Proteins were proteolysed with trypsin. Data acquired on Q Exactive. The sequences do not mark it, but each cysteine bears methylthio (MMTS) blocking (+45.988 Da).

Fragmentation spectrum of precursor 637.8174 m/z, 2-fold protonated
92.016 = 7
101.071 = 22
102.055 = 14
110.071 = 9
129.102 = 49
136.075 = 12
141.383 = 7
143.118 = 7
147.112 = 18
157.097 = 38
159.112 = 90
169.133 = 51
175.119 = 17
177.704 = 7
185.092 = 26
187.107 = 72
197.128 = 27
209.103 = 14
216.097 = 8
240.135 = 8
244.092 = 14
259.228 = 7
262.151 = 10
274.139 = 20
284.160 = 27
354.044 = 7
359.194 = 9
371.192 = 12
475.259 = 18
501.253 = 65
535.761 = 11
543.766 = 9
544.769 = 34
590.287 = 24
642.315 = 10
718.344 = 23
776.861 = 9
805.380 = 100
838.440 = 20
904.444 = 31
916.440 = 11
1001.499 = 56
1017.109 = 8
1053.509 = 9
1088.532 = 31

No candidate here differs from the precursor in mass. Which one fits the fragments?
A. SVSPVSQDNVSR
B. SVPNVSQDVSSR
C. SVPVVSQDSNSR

Answer: A
Matching b and y ions: 14 for A, 6 for B and 6 for C.

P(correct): 0.90
Ions assigned:
m/z 101.071: immonium Q
m/z 157.097: internal SP-CO
m/z 159.112: a2
m/z 169.133: internal PV-CO
m/z 175.119: y1
m/z 185.092: internal SP
m/z 187.107: b2
m/z 197.128: internal PV
m/z 216.097: internal SQ
m/z 244.092: internal QD
m/z 262.151: y2
m/z 274.139: b3
m/z 284.160: internal VSP
m/z 371.192: b4
m/z 475.259: y4
m/z 501.253: y9(2+)
m/z 535.761: y10-H2O(2+)
m/z 544.769: y10(2+)
m/z 590.287: y5
m/z 718.344: y6
m/z 805.380: y7
m/z 904.444: y8
m/z 1001.499: y9
m/z 1088.532: y10